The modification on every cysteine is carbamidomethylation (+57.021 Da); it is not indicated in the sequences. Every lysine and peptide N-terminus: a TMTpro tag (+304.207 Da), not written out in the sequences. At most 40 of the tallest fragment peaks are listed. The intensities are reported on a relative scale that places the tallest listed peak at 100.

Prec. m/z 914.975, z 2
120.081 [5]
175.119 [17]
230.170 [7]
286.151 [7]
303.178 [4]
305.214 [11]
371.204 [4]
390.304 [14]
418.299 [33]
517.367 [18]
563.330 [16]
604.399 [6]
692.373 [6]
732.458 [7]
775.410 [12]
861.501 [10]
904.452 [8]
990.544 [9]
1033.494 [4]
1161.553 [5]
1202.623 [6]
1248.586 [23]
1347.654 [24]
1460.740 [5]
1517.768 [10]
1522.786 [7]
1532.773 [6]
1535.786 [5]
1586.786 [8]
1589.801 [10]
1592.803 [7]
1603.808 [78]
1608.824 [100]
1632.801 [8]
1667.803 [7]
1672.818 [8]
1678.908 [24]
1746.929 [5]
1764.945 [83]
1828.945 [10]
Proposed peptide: LVSQEEM[Oxidation]EFIQR, 0.99
PTMs: oxidation on M7 | Elemental formula: C73[13C]7H130N18[15N]2O26S | Matched intensity: 40% | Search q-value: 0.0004 | Observed mass: 1827.935 Da
Fragment assignments: 120.081 = immonium F | 175.119 = y1 | 286.151 = y2-NH3 | 303.178 = y2 | 305.214 = cleaved tag | 390.304 = a1 | 418.299 = b1 | 517.367 = b2 | 563.330 = y4 | 604.399 = b3 | 692.373 = y5 | 732.458 = b4 | 775.410 = y6-CH4SO | 861.501 = b5 | 904.452 = y7-CH4SO | 990.544 = b6 | 1033.494 = y8-CH4SO | 1161.553 = y9-CH4SO | 1202.623 = b8-CH4SO | 1248.586 = y10-CH4SO | 1347.654 = y11-CH4SO | 1828.945 = precursor

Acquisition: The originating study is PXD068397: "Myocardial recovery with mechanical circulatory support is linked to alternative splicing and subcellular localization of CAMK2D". The sample material stems from Homo sapiens. Digestion: trypsin. The mass spectrometer was Q Exactive HF-X. Peaks come from MaxQuant's processed lists, in which most multiply charged fragments are given as 1+.